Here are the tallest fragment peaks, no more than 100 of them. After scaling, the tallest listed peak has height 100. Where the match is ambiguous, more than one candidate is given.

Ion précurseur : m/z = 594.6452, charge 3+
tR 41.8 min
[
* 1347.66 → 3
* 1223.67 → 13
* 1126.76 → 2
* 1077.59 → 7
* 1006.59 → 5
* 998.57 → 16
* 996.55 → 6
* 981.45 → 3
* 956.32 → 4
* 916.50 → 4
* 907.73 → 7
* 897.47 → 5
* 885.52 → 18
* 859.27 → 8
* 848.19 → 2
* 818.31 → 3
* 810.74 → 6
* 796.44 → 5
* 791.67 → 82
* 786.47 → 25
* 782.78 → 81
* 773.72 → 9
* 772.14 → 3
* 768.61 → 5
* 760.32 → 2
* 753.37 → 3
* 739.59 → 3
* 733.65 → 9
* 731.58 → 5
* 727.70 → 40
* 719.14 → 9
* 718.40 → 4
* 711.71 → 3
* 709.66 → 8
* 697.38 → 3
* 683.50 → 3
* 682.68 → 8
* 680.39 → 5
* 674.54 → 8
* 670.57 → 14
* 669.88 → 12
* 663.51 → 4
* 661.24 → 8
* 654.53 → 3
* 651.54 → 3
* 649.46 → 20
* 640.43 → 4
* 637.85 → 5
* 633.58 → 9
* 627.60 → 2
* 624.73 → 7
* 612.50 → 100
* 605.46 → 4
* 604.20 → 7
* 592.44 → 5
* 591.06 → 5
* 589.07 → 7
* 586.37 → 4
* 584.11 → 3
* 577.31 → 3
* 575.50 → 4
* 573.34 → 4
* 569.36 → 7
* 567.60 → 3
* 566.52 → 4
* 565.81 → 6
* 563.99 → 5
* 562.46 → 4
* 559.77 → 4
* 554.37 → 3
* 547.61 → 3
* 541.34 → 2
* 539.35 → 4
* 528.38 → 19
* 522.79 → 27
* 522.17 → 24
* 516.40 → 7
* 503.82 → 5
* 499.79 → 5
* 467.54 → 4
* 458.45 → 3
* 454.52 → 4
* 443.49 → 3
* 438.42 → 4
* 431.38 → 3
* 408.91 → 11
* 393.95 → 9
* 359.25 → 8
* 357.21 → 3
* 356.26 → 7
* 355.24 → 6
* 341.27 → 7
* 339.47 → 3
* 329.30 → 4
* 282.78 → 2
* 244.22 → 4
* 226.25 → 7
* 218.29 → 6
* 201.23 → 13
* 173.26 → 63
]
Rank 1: SLQDDPKLVHSMNVAK
Est. probability: 0.50
Alternatives: SIQDDPKLVHSMNVAK (0.50)
Mass alone cannot separate the I and L versions.
Observed mass: 1780.914 Da
Ion assignments (first sequence): y2+ = 218.29 | y4+ = 431.38 | y5+ = 562.46 | y6+ = 649.46 | y7+ = 786.47 | y7++ = 393.95 | y8+ = 885.52 | y8++ = 443.49 | y9+ = 998.57 | y9++ = 499.79 | y10+ = 1126.76 | y10++ = 563.99 | y11+ = 1223.67 | y11++ = 612.50 | y11+++ = 408.91 | y12++ = 669.88 | y13++ = 727.70 | y14++ = 791.67 | y14+++ = 528.38 | y15++ = 848.19 | b2+ = 201.23 | b3+ = 329.30 | b8+ = 897.47 | b9+ = 996.55 | b13++ = 733.65 | b14++ = 782.78 | a2+ = 173.26

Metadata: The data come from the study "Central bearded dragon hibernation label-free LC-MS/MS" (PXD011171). Sample species: Pogona vitticeps. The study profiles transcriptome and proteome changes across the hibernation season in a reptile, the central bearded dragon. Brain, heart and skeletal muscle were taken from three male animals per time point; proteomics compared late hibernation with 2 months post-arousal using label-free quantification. Proteolysis: trypsin. Analysis was carried out on Orbitrap Fusion Lumos. Expect fragment mass errors of up to 0.5 m/z.